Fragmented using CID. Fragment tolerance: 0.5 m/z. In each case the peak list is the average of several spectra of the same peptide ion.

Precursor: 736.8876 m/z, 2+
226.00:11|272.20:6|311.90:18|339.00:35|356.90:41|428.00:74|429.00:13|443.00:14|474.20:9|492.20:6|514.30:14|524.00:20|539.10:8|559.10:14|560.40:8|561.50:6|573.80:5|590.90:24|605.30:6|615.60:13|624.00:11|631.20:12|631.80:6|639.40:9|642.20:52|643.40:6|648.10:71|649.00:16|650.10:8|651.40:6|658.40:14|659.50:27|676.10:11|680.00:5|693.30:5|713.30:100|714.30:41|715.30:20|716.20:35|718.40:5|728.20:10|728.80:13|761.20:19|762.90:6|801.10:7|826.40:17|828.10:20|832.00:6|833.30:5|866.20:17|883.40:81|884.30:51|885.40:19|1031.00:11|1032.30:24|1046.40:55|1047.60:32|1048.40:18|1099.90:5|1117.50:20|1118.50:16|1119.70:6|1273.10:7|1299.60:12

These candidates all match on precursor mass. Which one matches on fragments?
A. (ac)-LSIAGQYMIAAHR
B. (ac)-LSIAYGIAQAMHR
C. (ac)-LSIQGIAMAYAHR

B, that is, (ac)-LSIAYGIAQAMHR. Match counts for b and y ions: 8 for A, 16 for B and 6 for C.

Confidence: almost certain, 99%
What each peak is:
mz,ion
514.30,y4
524.00,y9^2+
642.20,y5
659.50,y12^2+
713.30,y6
714.30,y6 13C
728.80,precursor-17^2+
826.40,y7
883.40,y8
884.30,y8 13C
1046.40,y9
1047.60,y9 13C
1117.50,y10
1118.50,y10 13C
1299.60,y12-18